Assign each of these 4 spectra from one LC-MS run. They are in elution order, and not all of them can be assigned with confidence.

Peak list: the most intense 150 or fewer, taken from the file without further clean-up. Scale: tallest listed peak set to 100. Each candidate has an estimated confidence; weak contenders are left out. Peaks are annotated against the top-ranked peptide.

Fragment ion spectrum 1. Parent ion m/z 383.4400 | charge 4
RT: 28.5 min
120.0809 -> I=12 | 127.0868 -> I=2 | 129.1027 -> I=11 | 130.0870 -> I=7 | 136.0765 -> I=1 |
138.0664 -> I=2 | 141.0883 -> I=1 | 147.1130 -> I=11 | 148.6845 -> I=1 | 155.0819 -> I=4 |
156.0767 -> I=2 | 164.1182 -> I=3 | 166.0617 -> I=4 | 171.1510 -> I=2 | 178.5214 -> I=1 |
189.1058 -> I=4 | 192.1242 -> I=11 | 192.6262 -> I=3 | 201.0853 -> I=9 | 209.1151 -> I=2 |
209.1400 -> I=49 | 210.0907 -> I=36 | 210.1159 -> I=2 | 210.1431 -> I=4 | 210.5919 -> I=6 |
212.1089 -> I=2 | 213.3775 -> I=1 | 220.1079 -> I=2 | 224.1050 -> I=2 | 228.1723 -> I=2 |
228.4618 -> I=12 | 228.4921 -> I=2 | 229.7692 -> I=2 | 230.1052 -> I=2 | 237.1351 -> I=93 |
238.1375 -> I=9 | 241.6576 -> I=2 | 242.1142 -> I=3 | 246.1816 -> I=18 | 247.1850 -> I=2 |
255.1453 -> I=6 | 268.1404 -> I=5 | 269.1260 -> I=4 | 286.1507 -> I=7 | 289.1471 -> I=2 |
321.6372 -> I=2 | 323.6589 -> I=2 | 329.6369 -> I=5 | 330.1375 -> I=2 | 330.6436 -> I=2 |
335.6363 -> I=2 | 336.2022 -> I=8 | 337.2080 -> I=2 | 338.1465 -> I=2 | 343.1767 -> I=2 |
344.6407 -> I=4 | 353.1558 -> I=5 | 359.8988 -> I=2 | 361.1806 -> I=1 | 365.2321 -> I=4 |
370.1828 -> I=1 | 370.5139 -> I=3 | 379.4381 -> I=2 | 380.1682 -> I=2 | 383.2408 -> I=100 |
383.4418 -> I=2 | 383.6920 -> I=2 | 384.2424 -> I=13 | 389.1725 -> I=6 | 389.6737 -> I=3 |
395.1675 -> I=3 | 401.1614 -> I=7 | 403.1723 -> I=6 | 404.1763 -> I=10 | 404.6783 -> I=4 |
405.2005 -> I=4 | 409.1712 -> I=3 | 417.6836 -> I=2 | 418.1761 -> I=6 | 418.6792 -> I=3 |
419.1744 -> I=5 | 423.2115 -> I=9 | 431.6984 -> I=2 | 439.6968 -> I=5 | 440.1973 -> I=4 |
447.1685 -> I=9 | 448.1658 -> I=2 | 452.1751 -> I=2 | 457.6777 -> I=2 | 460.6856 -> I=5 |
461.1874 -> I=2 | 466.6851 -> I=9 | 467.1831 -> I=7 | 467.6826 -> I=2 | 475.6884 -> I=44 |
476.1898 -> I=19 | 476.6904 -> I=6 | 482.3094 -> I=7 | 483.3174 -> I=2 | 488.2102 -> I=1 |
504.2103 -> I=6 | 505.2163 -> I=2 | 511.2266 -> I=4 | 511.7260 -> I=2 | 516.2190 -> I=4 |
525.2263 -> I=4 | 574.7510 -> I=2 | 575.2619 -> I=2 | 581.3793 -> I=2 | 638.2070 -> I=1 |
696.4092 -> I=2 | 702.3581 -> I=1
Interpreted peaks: none
First choice: no confident match

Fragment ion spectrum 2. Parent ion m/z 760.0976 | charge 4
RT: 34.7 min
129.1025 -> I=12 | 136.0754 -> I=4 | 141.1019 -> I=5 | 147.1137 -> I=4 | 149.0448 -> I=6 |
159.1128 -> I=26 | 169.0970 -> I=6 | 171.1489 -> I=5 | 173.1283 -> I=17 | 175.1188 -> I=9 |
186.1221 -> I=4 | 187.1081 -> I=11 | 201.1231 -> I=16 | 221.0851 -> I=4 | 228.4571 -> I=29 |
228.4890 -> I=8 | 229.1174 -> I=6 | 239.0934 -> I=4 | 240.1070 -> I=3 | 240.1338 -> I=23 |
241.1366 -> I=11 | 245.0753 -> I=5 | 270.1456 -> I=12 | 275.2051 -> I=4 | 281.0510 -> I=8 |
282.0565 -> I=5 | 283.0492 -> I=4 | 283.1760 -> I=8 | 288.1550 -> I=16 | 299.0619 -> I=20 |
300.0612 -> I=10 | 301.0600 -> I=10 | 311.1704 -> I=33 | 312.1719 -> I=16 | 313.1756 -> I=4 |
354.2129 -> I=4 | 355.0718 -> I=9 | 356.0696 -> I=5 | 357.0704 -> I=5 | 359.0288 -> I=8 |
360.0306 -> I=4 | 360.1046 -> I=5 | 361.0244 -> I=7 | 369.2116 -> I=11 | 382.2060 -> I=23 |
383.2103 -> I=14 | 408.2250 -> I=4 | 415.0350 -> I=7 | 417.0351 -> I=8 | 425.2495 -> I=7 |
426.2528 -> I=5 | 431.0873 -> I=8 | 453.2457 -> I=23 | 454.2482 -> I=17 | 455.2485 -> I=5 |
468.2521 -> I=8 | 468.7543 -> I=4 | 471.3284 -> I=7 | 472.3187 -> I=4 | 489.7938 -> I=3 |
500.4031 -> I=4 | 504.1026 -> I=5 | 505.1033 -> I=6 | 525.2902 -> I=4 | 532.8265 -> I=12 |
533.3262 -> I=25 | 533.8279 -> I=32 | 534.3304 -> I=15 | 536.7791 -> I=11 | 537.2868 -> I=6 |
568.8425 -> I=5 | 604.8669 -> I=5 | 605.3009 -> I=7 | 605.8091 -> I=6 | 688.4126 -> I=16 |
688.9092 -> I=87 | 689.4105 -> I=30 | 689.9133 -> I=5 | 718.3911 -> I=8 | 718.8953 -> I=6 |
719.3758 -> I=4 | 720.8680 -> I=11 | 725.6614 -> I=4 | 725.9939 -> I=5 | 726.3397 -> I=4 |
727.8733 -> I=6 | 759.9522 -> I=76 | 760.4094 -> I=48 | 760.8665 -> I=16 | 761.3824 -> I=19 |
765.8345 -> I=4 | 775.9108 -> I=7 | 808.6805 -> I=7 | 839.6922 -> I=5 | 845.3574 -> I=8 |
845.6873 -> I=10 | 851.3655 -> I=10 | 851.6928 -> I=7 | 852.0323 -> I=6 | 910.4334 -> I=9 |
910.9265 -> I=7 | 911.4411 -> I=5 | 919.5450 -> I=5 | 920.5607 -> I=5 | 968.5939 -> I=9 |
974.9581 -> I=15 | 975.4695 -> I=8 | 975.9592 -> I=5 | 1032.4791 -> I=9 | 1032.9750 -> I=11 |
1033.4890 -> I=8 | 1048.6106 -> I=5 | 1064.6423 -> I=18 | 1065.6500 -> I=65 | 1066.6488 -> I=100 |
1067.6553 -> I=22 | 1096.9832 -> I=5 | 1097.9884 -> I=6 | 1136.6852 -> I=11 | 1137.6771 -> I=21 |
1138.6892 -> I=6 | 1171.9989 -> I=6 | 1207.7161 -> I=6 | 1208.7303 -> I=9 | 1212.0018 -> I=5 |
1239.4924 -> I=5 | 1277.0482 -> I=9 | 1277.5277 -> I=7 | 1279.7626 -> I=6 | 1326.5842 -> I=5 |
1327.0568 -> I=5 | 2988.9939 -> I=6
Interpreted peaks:
| m/z | ion |
|---|---|
| 159.1128 | a2 |
| 169.0970 | b2-18 |
| 175.1188 | y1 |
| 187.1081 | b2 |
| 270.1456 | b3-18 |
| 288.1550 | b3 |
| 369.2116 | b4-18 |
| 468.2521 | y8^2 |
| 468.7543 | y8^2 isotope |
| 536.7791 | y9^2 |
| 605.3009 | y10^2 |
| 718.3911 | y12^2 |
| 718.8953 | y12^2 isotope |
| 775.9108 | y13^2 |
| 851.3655 | y22^3 |
| 851.6928 | y22^3 isotope |
| 852.0323 | y22^3 2nd isotope |
| 910.4334 | y16^2 |
| 974.9581 | y17^2 |
| 1032.4791 | y18^2 |
| 1032.9750 | y18^2 isotope |
| 1096.9832 | y19^2 |
| 1212.0018 | y21^2 |
First choice: SVTVVEDDEDED(-h2o)GDDLLHHHHVSGSRR
Confidence in the match: possible
Alternatives: SVTVVEDDEDEDGD(-h2o)DLLHHHHVSGSRR [possible]

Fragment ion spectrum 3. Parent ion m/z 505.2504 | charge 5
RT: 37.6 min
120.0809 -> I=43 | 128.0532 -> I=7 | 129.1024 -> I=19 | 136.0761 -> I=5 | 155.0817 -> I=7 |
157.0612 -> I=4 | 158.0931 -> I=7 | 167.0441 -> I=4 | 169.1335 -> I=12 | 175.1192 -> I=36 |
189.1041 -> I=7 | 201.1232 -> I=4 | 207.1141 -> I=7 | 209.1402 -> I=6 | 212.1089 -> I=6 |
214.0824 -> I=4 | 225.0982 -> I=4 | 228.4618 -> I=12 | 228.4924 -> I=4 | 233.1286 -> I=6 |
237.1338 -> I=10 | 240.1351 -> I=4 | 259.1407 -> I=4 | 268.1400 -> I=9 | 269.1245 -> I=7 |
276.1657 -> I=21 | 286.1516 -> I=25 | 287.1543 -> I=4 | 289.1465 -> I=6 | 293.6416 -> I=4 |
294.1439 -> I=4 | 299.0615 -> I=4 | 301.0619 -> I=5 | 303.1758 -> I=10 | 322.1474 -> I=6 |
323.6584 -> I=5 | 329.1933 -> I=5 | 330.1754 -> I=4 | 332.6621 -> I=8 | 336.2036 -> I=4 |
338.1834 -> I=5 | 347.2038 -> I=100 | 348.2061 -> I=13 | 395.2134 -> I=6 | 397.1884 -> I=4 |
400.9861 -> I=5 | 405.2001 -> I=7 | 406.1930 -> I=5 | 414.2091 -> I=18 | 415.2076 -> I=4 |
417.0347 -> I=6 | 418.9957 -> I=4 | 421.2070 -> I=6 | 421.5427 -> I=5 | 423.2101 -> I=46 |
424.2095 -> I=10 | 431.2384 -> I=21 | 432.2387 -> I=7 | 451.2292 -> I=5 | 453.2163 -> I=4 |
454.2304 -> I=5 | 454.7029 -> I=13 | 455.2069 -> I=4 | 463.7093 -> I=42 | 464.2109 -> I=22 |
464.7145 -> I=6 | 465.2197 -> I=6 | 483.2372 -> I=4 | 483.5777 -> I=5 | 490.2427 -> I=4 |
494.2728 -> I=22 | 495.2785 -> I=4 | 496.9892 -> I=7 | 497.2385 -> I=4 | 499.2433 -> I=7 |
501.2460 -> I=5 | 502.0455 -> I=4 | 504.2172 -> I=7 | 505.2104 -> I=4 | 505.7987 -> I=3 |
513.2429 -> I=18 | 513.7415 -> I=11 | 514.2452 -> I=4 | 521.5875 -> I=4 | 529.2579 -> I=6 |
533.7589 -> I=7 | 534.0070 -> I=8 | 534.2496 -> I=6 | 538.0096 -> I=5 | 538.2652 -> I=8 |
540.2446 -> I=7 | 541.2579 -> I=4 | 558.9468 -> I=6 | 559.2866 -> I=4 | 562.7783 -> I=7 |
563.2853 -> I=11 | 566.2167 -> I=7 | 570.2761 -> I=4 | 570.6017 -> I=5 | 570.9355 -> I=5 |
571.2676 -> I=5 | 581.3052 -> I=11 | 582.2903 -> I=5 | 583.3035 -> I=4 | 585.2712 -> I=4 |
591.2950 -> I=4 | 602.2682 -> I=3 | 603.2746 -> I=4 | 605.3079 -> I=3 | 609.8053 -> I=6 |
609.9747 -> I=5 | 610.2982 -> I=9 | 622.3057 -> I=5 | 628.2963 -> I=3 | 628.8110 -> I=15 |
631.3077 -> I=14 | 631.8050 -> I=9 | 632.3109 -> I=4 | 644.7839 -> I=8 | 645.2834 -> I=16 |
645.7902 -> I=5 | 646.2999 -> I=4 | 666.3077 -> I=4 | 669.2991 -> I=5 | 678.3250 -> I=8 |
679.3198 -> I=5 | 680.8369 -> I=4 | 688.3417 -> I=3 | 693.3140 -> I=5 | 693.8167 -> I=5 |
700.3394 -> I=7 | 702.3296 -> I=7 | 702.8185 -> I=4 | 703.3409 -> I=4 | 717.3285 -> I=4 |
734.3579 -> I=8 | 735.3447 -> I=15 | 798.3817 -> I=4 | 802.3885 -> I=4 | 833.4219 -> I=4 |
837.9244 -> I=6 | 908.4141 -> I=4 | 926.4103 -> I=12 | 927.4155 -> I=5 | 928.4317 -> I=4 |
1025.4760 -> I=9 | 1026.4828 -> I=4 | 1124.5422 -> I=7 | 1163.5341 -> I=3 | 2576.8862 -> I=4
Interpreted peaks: none
First choice: none found

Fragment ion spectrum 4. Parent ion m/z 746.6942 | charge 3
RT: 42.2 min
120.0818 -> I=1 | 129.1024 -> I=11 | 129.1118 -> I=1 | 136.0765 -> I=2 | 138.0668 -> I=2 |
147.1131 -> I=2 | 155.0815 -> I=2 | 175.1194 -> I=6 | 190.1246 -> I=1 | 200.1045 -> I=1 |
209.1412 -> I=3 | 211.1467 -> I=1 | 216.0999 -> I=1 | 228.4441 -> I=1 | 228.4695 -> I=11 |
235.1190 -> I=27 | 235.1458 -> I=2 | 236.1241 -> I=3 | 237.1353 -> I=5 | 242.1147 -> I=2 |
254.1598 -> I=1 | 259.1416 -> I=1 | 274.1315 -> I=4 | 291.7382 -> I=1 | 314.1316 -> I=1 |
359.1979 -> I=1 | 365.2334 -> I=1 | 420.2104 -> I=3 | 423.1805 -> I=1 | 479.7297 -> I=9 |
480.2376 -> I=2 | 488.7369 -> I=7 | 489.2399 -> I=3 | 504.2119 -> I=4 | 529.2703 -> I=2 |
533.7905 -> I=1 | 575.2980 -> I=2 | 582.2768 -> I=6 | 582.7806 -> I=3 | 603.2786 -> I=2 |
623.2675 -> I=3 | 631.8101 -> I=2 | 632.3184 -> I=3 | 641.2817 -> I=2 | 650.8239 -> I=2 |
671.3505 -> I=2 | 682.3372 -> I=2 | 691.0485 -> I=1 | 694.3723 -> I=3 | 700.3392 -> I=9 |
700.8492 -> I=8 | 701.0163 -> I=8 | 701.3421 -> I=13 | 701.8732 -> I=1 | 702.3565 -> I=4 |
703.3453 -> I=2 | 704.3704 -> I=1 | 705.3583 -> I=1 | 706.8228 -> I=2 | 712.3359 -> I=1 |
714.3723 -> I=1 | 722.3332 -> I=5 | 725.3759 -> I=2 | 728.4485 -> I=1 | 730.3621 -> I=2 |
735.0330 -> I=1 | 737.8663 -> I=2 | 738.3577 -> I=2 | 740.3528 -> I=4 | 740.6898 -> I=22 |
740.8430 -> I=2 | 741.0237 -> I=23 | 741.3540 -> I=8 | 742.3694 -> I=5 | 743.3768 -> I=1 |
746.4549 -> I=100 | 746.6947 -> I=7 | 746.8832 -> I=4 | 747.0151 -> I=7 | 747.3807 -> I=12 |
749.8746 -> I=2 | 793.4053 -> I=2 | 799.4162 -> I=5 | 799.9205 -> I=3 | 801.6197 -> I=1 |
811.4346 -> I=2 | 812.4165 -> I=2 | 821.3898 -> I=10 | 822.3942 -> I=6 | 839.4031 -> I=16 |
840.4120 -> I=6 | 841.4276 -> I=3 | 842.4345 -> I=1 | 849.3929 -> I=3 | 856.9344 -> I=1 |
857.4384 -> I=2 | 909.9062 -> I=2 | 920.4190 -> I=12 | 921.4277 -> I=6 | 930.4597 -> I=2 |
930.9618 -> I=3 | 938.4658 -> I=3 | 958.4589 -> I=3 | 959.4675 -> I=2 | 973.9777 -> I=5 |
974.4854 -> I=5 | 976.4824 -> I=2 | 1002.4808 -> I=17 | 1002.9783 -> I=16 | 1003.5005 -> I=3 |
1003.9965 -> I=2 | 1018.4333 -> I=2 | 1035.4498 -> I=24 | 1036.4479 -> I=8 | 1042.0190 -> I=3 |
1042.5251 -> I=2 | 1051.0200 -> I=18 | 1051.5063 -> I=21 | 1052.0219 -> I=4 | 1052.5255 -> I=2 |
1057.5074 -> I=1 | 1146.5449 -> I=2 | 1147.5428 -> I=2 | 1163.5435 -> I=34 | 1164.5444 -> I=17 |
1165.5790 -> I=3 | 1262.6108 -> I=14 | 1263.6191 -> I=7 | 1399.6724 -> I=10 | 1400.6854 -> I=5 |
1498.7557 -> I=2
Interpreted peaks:
| m/z | ion |
|---|---|
| 120.0818 | imm(F) |
| 155.0815 | int(PG) |
| 175.1194 | y1 |
| 209.1412 | int(VH-28) |
| 235.1190 | b2 |
| 236.1241 | b2 isotope |
| 237.1353 | int(VH) |
| 242.1147 | int(PGS) |
| 259.1416 | y2-17 |
| 274.1315 | b3-18 |
| 365.2334 | int(HVK) |
| 420.2104 | b8^2 |
| 479.7297 | b9-18^2 |
| 488.7369 | b9^2 |
| 489.2399 | b9^2 isotope |
| 504.2119 | int(PGSFD) |
| 529.2703 | b10-18^2 |
| 582.2768 | y11^2 |
| 582.7806 | y11^2 isotope |
| 603.2786 | int(PGSFDV) |
| 623.2675 | b6-18 |
| 631.8101 | y12^2 |
| 641.2817 | b6 |
| 650.8239 | b12-18^2 |
| 700.3392 | y13^2 |
| 722.3332 | b7-18 |
| 740.6898 | parent-18^3 |
| 741.0237 | parent-18^3 isotope |
| 741.3540 | parent-18^3 2nd isotope |
| 746.6947 | parent^3 |
| 749.8746 | y14^2 |
| 799.4162 | y15^2 |
| 799.9205 | y15^2 isotope |
| 821.3898 | b8-18 |
| 822.3942 | b8-18 isotope |
| 839.4031 | b8 |
| 840.4120 | b8 isotope |
| 849.3929 | y8 |
| 856.9344 | y16^2 |
| 857.4384 | y16^2 isotope |
| 920.4190 | y9 |
| 921.4277 | y9 isotope |
| 930.4597 | y17^2 |
| 930.9618 | y17^2 isotope |
| 958.4589 | b9-18 |
| 959.4675 | b9-18 isotope |
| 973.9777 | y18^2 |
| 974.4854 | y18^2 isotope |
| 976.4824 | b9 |
| 1002.4808 | y19^2 |
| 1002.9783 | y19^2 isotope |
| 1018.4333 | y10-17 |
| 1035.4498 | y10 |
| 1036.4479 | y10 isotope |
| 1042.0190 | y20-18^2 |
| 1042.5251 | y20-18^2 isotope |
| 1051.0200 | y20^2 |
| 1057.5074 | b10-18 |
| 1163.5435 | y11 |
| 1164.5444 | y11 isotope |
| 1262.6108 | y12 |
| 1263.6191 | y12 isotope |
| 1399.6724 | y13 |
| 1400.6854 | y13 isotope |
| 1498.7557 | y14 |
First choice: HPGSFDVVHVKDANGN(-nh3)SFATR
Confidence in the match: unlikely
Alternatives: HPGSFDVVHVKDAN(-nh3)GNSFATR [unlikely]

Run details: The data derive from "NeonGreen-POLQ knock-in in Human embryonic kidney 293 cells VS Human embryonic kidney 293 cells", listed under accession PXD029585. Source species: Homo sapiens. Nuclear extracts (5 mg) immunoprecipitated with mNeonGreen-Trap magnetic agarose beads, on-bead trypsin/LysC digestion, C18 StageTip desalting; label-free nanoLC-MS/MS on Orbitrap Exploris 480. The sample: strain: HEK-293T; material: nuclear extract; extract: mNeonGreen-Trap immunoprecipitation. The proteins were cleaved with trypsin. Acquisition: HCD on Orbitrap Exploris 480.